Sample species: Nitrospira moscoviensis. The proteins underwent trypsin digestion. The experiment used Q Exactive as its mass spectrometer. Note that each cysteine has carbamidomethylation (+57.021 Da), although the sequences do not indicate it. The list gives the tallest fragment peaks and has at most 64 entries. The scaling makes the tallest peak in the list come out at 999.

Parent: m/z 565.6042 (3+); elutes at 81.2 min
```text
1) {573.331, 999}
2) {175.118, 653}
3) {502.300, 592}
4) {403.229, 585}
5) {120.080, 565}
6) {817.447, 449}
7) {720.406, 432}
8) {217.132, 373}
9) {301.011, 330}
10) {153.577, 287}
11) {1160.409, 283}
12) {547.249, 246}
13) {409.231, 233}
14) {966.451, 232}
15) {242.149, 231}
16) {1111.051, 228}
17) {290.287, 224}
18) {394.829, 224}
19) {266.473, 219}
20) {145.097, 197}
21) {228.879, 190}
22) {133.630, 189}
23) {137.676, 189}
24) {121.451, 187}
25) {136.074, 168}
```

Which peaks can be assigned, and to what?
F immonium	120.08
a(2)	145.10
y(1)	175.12
y(3)	403.23
y(7)++	409.23
y(4)	502.30
b(5)	547.25
y(5)	573.33
y(6)	720.41
y(7)	817.45

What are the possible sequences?
TANIM(ox)DTDPFAVLDR
Conf.: very high, 99%